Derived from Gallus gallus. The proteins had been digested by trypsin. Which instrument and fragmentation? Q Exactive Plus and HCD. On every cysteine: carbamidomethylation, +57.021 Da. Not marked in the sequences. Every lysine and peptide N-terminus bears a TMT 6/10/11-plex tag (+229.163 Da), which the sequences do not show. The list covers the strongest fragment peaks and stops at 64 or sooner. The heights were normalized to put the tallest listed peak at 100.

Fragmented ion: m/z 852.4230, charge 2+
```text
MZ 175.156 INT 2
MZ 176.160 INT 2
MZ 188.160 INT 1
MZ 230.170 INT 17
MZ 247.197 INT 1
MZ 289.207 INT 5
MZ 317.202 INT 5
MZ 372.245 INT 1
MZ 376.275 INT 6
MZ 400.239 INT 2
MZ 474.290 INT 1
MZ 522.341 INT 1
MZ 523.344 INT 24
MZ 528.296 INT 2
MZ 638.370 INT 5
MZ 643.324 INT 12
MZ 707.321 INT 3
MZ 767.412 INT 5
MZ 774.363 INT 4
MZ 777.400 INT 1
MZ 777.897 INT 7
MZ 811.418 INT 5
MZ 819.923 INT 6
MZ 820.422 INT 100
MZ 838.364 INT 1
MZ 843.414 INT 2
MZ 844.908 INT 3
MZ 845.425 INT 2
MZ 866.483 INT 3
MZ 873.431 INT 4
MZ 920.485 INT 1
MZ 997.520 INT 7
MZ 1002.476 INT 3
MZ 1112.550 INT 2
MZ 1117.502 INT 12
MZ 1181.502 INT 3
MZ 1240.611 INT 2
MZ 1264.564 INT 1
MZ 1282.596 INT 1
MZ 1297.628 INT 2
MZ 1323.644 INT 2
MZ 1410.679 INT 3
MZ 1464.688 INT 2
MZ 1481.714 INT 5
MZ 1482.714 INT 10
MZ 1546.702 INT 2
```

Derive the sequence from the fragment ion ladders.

With a charge of 2+, the precursor at m/z 852.4230 amounts to 1702.831 Da as a neutral molecule.

y series, C-terminal end first, starting from the mass of water plus a proton (19.018):
y1 376.275: +357.257 = K(+229.16)
y2 523.344: +147.069 = F
y3 638.370: +115.026 = D
y4 767.412: +129.042 = E
y5 866.483: +99.071 = V
y6 997.520: +131.037 = M
y7 1112.550: +115.030 = D
y8 1240.611: +128.061 = Q
MH+ exceeds the last y ion by 463.23, corresponding to possibly M(+15.99) + S, after taking off the terminal +229.16

Beginning at a proton (1.007), read the b ions from the N-terminus:
b1 317.202: +316.195 = S with the terminal +229.16
b ion 707.321: +390.119 = an open gap
b ion 838.364: +131.043 = M
b ion 1181.502: +343.138 = an open gap
End of the b ladder to MH+ - H2O: 504.33 = possibly F + K(+229.16)

b 317.202 plus y 1240.611 differs from the neutral mass plus two protons by 147.03 = M(+15.99)

matched_peptide = SM(ox)QDMVEDFK; calculated_mass = 1702.831 Da.

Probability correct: 99%
Marked peaks: p-CH4SO 2+ = 820.42; y2 = 523.34; tag ion = 230.17; b4-CH4SO = 643.32; b8-CH4SO = 1117.50; y6 = 997.52; y1 = 376.28; y3 = 638.37; a1 = 289.21; y4 = 767.41; b1 = 317.20; b6-CH4SO = 873.43; b5-CH4SO = 774.36; b8 = 1181.50; b7-CH4SO = 1002.48; y5 = 866.48; b4 = 707.32; y9-CH4SO = 1323.64; y7 = 1112.55; b2-CH4SO = 400.24; p-H2O 2+ = 843.41; b3-CH4SO = 528.30; y8 = 1240.61; b9-CH4SO = 1264.56; b5 = 838.36